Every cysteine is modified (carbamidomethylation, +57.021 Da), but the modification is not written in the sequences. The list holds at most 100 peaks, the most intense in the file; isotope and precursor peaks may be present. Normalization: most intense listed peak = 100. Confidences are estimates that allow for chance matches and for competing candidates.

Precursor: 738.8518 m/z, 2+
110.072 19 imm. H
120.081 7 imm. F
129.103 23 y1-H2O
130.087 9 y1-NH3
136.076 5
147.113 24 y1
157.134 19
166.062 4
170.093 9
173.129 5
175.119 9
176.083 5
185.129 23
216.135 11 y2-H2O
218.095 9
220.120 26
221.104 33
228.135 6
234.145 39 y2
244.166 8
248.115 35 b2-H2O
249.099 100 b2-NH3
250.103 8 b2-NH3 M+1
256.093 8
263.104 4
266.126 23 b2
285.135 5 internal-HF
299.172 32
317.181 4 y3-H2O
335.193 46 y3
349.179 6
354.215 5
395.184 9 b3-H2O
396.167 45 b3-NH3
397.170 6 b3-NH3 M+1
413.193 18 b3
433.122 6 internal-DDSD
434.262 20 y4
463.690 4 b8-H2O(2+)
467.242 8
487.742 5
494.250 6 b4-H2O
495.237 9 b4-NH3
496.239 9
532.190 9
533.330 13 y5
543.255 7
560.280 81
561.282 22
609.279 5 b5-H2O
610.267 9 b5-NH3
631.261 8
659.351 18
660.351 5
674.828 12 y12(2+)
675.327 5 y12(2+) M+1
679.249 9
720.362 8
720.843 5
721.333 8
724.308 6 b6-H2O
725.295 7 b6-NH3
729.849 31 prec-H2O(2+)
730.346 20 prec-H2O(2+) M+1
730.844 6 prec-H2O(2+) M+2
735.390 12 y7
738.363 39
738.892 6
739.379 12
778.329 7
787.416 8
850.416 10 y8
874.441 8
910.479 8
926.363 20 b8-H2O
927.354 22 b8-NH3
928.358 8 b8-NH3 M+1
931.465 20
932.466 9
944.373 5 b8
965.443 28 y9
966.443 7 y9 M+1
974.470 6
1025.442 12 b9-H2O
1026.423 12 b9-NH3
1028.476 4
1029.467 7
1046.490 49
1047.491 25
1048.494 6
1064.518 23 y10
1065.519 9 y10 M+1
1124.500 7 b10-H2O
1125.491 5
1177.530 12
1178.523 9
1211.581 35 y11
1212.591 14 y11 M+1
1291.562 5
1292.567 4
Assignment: QHFVDDSDVVTSK
Confidence: 0.99
Molecular formula: C63H97N17O24
Theoretical neutral mass: 1475.6892 Da
Precursor error: -0.1 ppm
Explained intensity: 55%
Bonds covered: 11 of 12
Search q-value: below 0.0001
From protein: Uncharacterized protein (FUG_LOCUS211616, A0A2H3GRB1)
Taxon: Gibberella zeae

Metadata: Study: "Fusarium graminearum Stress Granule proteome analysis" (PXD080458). Biological source: Fusarium graminearum. Recorded for this sample: extract: stress granule-enriched fraction. The enzyme used for digestion was trypsin. Recorded on Q Exactive.